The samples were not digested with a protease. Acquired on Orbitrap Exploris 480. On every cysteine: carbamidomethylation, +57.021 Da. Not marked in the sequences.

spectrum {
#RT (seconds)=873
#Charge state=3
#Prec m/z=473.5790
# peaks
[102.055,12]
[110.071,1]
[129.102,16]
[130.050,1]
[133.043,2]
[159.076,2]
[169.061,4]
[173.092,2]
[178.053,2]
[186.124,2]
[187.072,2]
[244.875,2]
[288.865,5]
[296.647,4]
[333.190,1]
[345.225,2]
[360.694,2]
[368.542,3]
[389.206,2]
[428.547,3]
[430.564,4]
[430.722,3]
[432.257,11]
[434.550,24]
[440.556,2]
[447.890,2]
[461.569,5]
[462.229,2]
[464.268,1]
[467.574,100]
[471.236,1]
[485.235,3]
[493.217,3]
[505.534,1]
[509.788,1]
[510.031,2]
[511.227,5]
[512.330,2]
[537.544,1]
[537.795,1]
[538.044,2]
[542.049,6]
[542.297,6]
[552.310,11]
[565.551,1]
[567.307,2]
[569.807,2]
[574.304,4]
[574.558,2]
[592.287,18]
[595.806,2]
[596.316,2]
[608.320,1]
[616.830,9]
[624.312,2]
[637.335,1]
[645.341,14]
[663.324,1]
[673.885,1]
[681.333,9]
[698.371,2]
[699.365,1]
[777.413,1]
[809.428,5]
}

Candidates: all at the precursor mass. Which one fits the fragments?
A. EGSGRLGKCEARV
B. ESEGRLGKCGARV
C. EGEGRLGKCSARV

Answer: C, EGEGRLGKCSARV.

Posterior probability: 99%
Interpreted peaks:
a1+: 102.06
C(cam) immonium: 133.04
a2+: 159.08
b2-H2O+: 169.06
GK internal: 186.12
b2+: 187.07
y5++: 296.65
y3+: 345.23
y6++: 360.69
y10+++: 368.54
y7++: 389.21
y12+++: 430.56
y4+: 432.26
precursor-H2O+++: 467.57
b9-H2O++: 485.24
b5-H2O+: 511.23
y10++: 552.31
y5+: 592.29
y11-NH3++: 608.32
y11++: 616.83
b6-H2O+: 624.31
y12++: 645.34
b7-H2O+: 681.33
y7+: 777.41
b8-H2O+: 809.43